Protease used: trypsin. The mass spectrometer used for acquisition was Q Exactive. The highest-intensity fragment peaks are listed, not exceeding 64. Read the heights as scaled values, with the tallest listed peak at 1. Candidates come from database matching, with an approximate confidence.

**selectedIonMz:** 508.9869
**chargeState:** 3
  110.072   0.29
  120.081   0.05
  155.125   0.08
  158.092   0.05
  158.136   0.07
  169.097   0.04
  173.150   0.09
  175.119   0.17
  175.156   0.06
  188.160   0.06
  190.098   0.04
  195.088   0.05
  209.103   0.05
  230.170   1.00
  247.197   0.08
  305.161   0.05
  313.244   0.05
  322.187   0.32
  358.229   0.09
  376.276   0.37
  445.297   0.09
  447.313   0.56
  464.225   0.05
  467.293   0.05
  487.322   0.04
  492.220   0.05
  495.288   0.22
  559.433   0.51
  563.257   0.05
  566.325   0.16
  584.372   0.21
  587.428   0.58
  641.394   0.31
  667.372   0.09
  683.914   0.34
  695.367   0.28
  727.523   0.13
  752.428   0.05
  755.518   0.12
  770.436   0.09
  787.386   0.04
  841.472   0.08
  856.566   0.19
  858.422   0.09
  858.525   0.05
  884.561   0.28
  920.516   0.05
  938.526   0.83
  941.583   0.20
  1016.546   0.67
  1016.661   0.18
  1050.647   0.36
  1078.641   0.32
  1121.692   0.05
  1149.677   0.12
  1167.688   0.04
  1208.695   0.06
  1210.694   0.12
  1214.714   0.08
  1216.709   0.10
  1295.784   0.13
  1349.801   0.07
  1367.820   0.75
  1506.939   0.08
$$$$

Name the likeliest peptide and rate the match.
[+229.1629]-K[+229.1629]PAEGHAK[+229.1629], confident, 99%

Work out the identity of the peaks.
110.072 Imm-H, 169.097 internal PA, 195.088 internal GH, 209.103 internal HA, 230.170 intact tag, 376.276 y(1), 447.313 y(2), 492.220 internal PAEGH, 559.433 a(1), 563.257 internal PAEGHA, 584.372 y(3), 587.428 b(1), 641.394 y(4), 727.523 a(3), 752.428 y(5)-H2O, 755.518 b(3), 770.436 y(5), 841.472 y(6), 856.566 a(4), 884.561 b(4), 920.516 y(7)-H2O, 938.526 y(7), 941.583 b(5), 1050.647 a(6), 1078.641 b(6), 1149.677 b(7)

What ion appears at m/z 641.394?
What appears at m/z 641.394 is y(4), namely the last 4 residues (GHAK), charge 1+.

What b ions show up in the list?
b1, b3, b4, b5, b6 and b7.

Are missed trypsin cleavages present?
None present.